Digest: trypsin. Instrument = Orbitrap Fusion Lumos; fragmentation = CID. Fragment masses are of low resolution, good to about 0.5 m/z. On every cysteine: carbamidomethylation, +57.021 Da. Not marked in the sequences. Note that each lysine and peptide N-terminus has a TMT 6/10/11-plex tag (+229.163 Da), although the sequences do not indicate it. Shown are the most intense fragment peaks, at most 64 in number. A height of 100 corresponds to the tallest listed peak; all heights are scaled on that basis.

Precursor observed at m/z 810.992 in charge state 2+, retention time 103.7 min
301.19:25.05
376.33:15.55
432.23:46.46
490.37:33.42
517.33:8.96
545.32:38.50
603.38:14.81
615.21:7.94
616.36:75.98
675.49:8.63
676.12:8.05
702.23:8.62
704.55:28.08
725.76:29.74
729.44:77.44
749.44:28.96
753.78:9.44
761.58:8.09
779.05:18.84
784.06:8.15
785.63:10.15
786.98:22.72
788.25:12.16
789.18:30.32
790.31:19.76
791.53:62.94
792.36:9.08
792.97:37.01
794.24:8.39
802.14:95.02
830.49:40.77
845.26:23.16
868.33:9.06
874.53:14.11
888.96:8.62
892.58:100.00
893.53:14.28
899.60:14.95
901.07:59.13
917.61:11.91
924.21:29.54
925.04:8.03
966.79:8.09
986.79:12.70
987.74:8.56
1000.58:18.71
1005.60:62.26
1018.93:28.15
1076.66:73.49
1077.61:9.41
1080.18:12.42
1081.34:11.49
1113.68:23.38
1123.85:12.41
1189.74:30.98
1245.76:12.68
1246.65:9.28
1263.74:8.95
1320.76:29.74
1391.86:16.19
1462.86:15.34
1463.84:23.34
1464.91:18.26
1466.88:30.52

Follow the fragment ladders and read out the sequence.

Neutral mass 1619.969 Da (precursor m/z 810.992, 2+).

Reading the y ions from the C-terminus, with water plus a proton (19.018) as the start:
y1 376.33: +357.31 = K(+229.16)
y2 490.37: +114.04 = N
y3 603.38: +113.01 = L/I
y4 704.55: +101.17 = T
y5 791.53: +86.98 = S
y6 892.58: +101.05 = T
y7 1005.60: +113.02 = L/I
y8 1076.66: +71.06 = A
y9 1189.74: +113.08 = L/I
y10 1320.76: +131.02 = M
Gap between the last y ion and the whole peptide (MH+): 300.22 = A with the terminal +229.16

b series | from N-terminus | start H+ (1.007):
b1 301.19: +300.18 = A with the terminal +229.16
b2 432.23: +131.04 = M
b3 545.32: +113.09 = L/I
b4 616.36: +71.04 = A
b5 729.44: +113.08 = L/I
b6 830.49: +101.05 = T
b7 917.61: +87.12 = S
b? 1245.76: +328.15 = a gap, left open
Beyond the last b ion, up to the whole peptide (MH+, less water): 357.21 = K(+229.16)

Sequence matched: AMLALTSTLNK (theoretical mass 1619.969 Da). The masses do not tell L from I, so that choice is not read from the ladders.

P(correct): 99%
What each peak is: 376.33 (y1), 490.37 (y2), 603.38 (y3), 704.55 (y4), 791.53 (y5), 892.58 (y6), 1005.60 (y7), 1076.66 (y8), 1189.74 (y9), 1320.76 (y10), 301.19 (b1), 432.23 (b2), 545.32 (b3), 616.36 (b4), 729.44 (b5), 830.49 (b6), 917.61 (b7), 1245.76 (b10), 874.53 (y6-H2O), 899.60 (b7-H2O), 1000.58 (b8-H2O), 1113.68 (b9-H2O), 517.33 (a3), 802.14 (precursor-H2O++), 792.36 (y5 iso1), 893.53 (y6 iso1), 1077.61 (y8 iso1), 1246.65 (b10 iso1)